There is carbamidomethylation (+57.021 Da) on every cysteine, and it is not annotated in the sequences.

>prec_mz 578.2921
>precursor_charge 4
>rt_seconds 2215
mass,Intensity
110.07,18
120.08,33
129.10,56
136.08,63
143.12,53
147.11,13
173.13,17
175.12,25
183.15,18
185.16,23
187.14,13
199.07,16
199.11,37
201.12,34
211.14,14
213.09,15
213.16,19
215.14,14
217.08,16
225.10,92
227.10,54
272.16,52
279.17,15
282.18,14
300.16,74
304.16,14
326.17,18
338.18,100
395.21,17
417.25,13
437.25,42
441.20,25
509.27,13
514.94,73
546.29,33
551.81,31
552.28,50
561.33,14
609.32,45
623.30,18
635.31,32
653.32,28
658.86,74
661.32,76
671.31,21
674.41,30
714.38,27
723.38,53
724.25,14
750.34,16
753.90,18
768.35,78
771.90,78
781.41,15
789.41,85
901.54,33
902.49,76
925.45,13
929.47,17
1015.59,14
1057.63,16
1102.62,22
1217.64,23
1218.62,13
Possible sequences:
1) SHLVDTDPEVDSIIKDEIER (0.99)
Chemical formula: C98H160N26O38
Share of listed intensity explained: 69%
Specificity: one end was not made by the enzyme
Ion assignments:
y1	175.12
y2	304.16
y3	417.25
y4	546.29
y5	661.32
y6	789.41
y6^2+	395.21
y7	902.49
y8	1015.59
y9	1102.62
y9^2+	551.81
y10	1217.64
y10^2+	609.32
y11^2+	658.86
y12^2+	723.38
y13^2+	771.90
y13^3+	514.94
b2	225.10
b3	338.18
b4	437.25
b5	552.28
b6	653.32
b7	768.35
y12-H2O^2+	714.38
b6-H2O	635.31
b7-H2O	750.34
internal SI-CO	173.13
internal LV-CO	185.16
internal DT-H2O	199.07
internal PE-CO	199.11
internal SI	201.12
internal DP	213.09
internal LV	213.16
internal DT	217.08
internal PE	227.10
internal PEV	326.17
internal DPEV	441.20
Imm-H	110.07

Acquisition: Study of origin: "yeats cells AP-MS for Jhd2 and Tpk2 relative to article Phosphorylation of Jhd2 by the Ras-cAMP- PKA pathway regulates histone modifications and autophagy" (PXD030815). Taxon: Saccharomyces cerevisiae. Recorded for this sample: material: affinity-purified protein complexes from cell lysate; medium: YPD rich medium; time: grown to OD600 1.0; extract: anti-FLAG or IgG bead affinity purification, on-bead trypsin digest. Peptides were generated by digestion with trypsin. Fragmentation by HCD; spectra measured on Q Exactive HF.